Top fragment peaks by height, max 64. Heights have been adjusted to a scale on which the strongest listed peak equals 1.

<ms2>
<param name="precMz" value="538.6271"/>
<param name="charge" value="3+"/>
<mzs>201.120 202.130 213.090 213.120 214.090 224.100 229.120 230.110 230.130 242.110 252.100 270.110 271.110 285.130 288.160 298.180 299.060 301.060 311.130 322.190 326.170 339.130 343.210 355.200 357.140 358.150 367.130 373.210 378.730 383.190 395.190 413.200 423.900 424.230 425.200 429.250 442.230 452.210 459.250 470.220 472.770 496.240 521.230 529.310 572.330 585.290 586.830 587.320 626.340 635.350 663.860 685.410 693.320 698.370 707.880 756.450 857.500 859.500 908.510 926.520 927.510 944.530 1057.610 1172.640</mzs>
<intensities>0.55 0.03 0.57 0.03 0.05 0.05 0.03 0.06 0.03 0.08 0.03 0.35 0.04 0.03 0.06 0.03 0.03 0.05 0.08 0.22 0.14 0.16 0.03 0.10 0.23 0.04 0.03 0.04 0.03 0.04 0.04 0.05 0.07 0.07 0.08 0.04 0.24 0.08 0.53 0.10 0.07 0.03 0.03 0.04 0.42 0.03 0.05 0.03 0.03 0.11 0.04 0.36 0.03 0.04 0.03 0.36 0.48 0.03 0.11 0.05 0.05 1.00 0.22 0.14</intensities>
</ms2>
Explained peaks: y(2) +FR (322.190); y(3) +H (459.250); y(3)(2+) (230.130); y(4) +I (572.330); y(5) +L (685.410); y(5)(2+) (343.210); y(6) +A (756.450); y(6)(2+) (378.730); y(7) +T (857.500); y(7)(2+) (429.250); y(8) +S (944.530); y(8)(2+) (472.770); y(9) +L (1057.610); y(9)(2+) (529.310); y(10) +D (1172.640); y(10)(2+) (586.830); y(11)(2+) +P (635.350); y(12)(2+) +G (663.860); b(2) +SL (201.120); b(3) +S (288.160); b(5) +GP (442.230); y(8)-H2O (926.520); y(8)-NH3 (927.510); y(11)-H2O(2+) (626.340); y(13)-H2O(2+) (698.370); internal-DL (229.120); internal-GPD (270.110); internal-PDL (326.170); internal-LSGP (355.200); internal-SGPD (357.140); internal-LSTA (373.210); internal-GPDL (383.190); internal-PDLS (413.200); internal-PDLSTA (585.290)
Leading candidate: SLSGPDLSTALIHFR (99%)
Modified residues: none
Formula: C72H116N20O22
Mass error: +1.3 ppm
Intensity explained: 75%
Backbone bonds with an ion: 12 of 14
Protein match: Microsomal glutathione S-transferase 1 (Mgst1, P08011)
Measured neutral mass: 1612.859 Da
Specificity: one end was not made by the enzyme
Residues whose order the peaks leave open: S1-L2, F14-R15

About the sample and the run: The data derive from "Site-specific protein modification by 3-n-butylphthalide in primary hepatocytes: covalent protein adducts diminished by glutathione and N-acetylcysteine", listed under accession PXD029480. Organism of origin: Rattus norvegicus. Protease: trypsin. The instrument used was Q Exactive HF-X.